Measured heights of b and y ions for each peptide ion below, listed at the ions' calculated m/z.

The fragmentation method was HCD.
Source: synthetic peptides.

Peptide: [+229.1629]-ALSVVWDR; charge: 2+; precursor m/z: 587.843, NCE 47
175.119 100 y1
290.146 7 y2
301.207 35 b1
414.291 18 b2
476.225 4 y3
501.323 43 b3
575.294 3 y4
600.392 17 b4
674.362 1 y5
699.460 5 b5
761.394 3 y6
874.478 2 y7

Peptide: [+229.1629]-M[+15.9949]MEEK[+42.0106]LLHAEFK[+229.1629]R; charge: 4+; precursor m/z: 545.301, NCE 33
175.119 6 y1
339.533 20 y6+++
340.226 7 y3++
377.228 11 y7+++
404.748 4 y4++
414.922 8 y8+++
440.266 30 y5++
468.722 10 b5++
471.624 15 y9+++
508.246 7 b2
508.796 91 y6++
514.638 3 y10+++
565.338 100 y7++
621.880 79 y8++
637.289 12 b3
650.336 2 b8++
668.695 3 b12+++
706.932 31 y9++
750.375 1 b10++
766.331 9 b4
771.454 4 y10++
835.975 2 y11++
879.525 1 y5
936.437 10 b5
1049.521 4 b6
1162.605 2 b7

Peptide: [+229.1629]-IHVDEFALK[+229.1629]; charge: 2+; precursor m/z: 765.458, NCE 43
343.254 100 b1
347.708 6 b4++
376.276 75 y1
412.229 6 b5++
480.313 77 b2
489.360 41 y2
560.397 40 y3
579.382 13 b3
694.409 47 b4
707.465 21 y4
823.451 27 b5
836.508 22 y5
951.535 26 y6
970.520 15 b6
1041.557 10 b7
1050.603 21 y7
1154.641 6 b8
1187.662 10 y8

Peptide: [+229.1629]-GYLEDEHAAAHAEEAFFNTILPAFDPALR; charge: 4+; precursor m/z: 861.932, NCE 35
175.119 9 y1
443.743 10 y8++
450.255 2 b2
456.293 100 y4
475.232 2 b11+++
498.911 3 b12+++
500.285 2 y9++
537.259 6 b7++
541.925 5 b13+++
563.339 2 b3
571.320 3 y5
572.777 7 b8++
584.939 17 b14+++
608.296 8 b9++
608.618 32 b15+++
643.814 10 b10++
657.641 5 b16+++
692.382 3 b4
706.664 2 b17+++
712.344 13 b11++
718.388 10 y6
744.678 2 b18+++
747.862 9 b12++
778.361 2 b19+++
789.425 10 y7
807.409 15 b5
812.384 12 b13++
876.905 19 b14++
886.478 79 y8
912.424 39 b15++
936.451 9 b6
985.958 25 b16++
999.562 24 y9
1059.492 8 b17++
1073.510 4 b7
1112.646 6 y10
1116.513 5 b18++
1144.547 5 b8
1167.037 1 b19++
1213.694 3 y11
1215.584 6 b9
1286.621 7 b10
1423.680 2 b11

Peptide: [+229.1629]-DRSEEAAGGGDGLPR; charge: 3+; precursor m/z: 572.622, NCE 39
175.119 26 y1
251.153 14 b2++
272.172 29 y2
294.669 4 b3++
345.197 34 b1
359.190 17 b4++
385.256 4 y3
423.711 34 b5++
442.277 100 y4
459.230 16 b6++
494.749 9 b7++
500.246 3 y11++
501.298 2 b2
523.259 10 b8++
551.770 12 b9++
557.304 7 y5
580.281 13 b10++
614.326 8 y6
637.794 60 b11++
666.305 34 b12++
671.347 13 y7
686.334 6 y14++
717.373 3 b4
722.847 3 b13++
728.369 40 y8
771.373 2 b14++
799.406 24 y9
846.415 10 b5
870.443 15 y10
917.453 5 b6
988.490 3 b7
999.485 6 y11
1102.533 1 b9
1128.528 4 y12
1159.554 2 b10
1215.560 4 y13
1274.581 8 b11
1331.603 7 b12

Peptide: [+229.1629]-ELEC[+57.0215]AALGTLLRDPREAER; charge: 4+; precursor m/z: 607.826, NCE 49
175.119 54 y1
304.162 3 y2
330.675 6 y5++
359.213 34 b1
375.199 16 y3
379.201 100 y6++
472.297 17 b2
504.241 28 y4
601.339 26 b3
757.395 2 y6
761.370 18 b4
832.407 18 b5
836.451 1 b13++
903.444 21 b6
1016.528 4 b7
1073.550 4 b8
1174.598 1 b9

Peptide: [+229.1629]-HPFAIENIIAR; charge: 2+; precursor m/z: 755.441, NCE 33
175.119 16 y1
246.156 3 y2
359.240 2 y3
367.229 100 b1
398.239 3 b5++
462.761 6 b6++
519.782 13 b7++
572.330 2 y10++
576.324 3 b8++
586.367 11 y5
611.350 3 b3
682.387 4 b4
715.410 3 y6
795.471 3 b5
828.494 4 y7
899.531 6 y8
924.514 3 b6
1038.557 3 b7
1046.599 4 y9
1143.652 78 y10
1151.641 3 b8

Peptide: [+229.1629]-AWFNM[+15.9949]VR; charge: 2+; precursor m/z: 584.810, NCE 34
175.119 100 y1
274.187 20 y2
301.207 64 b1
421.223 1 y3
487.287 29 b2
535.266 3 y4
634.355 17 b3
682.334 3 y5
748.398 25 b4
868.413 6 y6
895.433 9 b5
994.502 3 b6

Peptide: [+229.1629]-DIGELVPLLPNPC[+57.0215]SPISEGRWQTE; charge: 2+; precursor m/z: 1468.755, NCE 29
345.197 8 b1
458.281 6 b2
515.303 2 b3
644.345 11 b4
757.429 29 b5
776.369 6 y6
856.498 100 b6
879.399 3 y15++
905.411 1 y7
953.551 2 b7
992.443 5 y8
1041.010 5 y18++
1066.635 14 b8
1090.544 1 y19++
1179.719 33 b9
1187.635 2 b20++
1202.580 4 y10
1280.675 2 b21++
1289.612 3 y11
1344.704 3 b22++
1390.814 5 b11
1395.228 3 b23++
1546.695 9 y13
1757.791 18 y15
1870.875 2 y16